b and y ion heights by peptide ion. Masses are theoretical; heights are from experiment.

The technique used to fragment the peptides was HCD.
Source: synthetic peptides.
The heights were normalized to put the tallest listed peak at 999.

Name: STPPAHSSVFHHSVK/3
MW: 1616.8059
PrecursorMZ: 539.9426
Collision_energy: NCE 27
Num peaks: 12
147.113 23 y1
189.087 148 b2
333.213 23 y3
377.703 11 y6++
470.272 23 y4
514.270 11 y9++
582.799 23 y10++
607.331 23 y5
618.318 23 y11++
666.844 227 y12++
715.370 999 y13++
754.399 23 y6

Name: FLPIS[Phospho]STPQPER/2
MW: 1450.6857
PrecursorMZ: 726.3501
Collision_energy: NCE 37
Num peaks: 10
175.119 370 y1
261.160 120 b2
304.162 50 y2
401.214 340 y3
529.273 160 y4
596.274 110 y10++
626.326 999 y5
727.373 210 y6
814.405 290 y7
981.404 190 y8

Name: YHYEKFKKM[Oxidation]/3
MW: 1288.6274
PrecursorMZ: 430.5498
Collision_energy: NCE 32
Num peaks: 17
166.053 117 y1
285.159 83 y4++
294.148 266 y2
301.130 999 b2
349.207 100 y5++
413.728 50 y6++
422.243 233 y3
464.193 233 b3
495.260 383 y7++
562.798 17 b8++
563.789 433 y8++
569.312 300 y4
593.235 67 b4
697.407 150 y5
721.330 17 b5
826.449 117 y6
989.512 50 y7

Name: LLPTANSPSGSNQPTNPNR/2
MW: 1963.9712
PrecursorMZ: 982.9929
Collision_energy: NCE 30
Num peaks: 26
175.119 60 y1
227.175 50 b2
386.215 410 y3
496.313 20 b5
500.258 100 y4
601.305 10 y5
634.803 150 y12++
678.319 60 y13++
697.388 30 b7
698.358 529 y6
770.859 10 y15++
821.382 10 y16++
826.417 80 y7
869.909 999 y17++
926.451 40 y18++
940.460 80 y8
1027.492 60 y9
1084.513 120 y10
1171.545 80 y11
1267.628 10 b13
1268.598 889 y12
1355.630 280 y13
1469.673 230 y14
1540.710 90 y15
1641.758 40 y16
1738.810 30 y17